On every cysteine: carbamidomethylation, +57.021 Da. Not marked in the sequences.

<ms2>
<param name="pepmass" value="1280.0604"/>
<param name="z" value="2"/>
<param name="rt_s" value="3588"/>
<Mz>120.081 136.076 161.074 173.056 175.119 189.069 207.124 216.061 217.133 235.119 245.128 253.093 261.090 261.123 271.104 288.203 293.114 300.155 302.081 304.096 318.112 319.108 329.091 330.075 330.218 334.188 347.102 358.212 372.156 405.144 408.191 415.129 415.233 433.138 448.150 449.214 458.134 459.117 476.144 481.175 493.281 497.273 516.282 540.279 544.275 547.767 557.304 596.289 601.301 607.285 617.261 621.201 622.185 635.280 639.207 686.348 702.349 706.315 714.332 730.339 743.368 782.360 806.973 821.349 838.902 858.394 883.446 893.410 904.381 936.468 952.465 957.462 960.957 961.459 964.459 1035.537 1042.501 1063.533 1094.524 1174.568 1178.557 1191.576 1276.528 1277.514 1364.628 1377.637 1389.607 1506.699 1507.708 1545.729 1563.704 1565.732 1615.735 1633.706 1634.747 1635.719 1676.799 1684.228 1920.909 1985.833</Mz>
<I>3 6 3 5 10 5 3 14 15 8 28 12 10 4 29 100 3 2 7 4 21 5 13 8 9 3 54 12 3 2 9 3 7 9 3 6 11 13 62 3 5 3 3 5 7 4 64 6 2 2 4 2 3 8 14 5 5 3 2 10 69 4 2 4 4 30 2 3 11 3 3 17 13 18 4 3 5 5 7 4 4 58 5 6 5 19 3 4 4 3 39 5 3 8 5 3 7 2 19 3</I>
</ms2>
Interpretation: [+43.0058]-DGMEYPFIGEGEPHVDGEPGDLR (firm)
Mass error: +1.7 ppm; Share of listed intensity explained: 77%; Species: Homo sapiens; Precursor neutral mass: 2558.106 Da; Stretches of unproven order: D1-G2, P6-F7, G9-E10, G11-E12, P19-D21
Fragment ions: 288.203 = y2; 743.368 = y7; 557.304 = y5; 476.144 = b4; 1191.576 = y11; 347.102 = b3; 1563.704 = y15; 858.394 = y8; 245.128 = internal PF; 318.112 = internal GME; 1377.637 = y13; 1920.909 = y18; 961.459 = y18²⁺ iso1; 957.462 = y9; 217.133 = internal PF-CO; 639.207 = b5; 216.061 = b2; 960.957 = y18²⁺; 329.091 = b3-H2O; 358.212 = internal PFI; 458.134 = b4-H2O; 261.090 = internal ME; 175.119 = y1; 408.191 = internal YPF; 635.280 = internal PHVDGE; 235.119 = internal PH; 415.233 = internal PFIG; 544.275 = internal PFIGE; 1676.799 = y16; 1094.524 = y10; 449.214 = internal PHVD; 596.289 = y11²⁺; 136.076 = imm Y; 173.056 = internal DG; 189.069 = internal GM; 540.279 = y5-NH3; 319.108 = a3; 686.348 = y6; 838.902 = y16²⁺; 782.360 = y15²⁺; 261.123 = internal YP; 161.074 = internal GM-CO; 448.150 = a4; 334.188 = internal PHV; 481.175 = internal GMEY; 207.124 = internal PH-CO; 120.081 = imm F; 293.114 = internal EY; 300.155 = internal IGE; 601.301 = internal PFIGEG; 621.201 = b5-H2O

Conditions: The sample was obtained from Homo sapiens. Experimental condition: clinical group: histologically normal; time: adult; material: monocytes; extract: basic reversed-phase peptide fractionation; method: basic reversed-phase fractionation, LTQ Orbitrap Elite; fraction: 24. Proteins were subjected to digestion with trypsin. MS/MS fragmentation: HCD.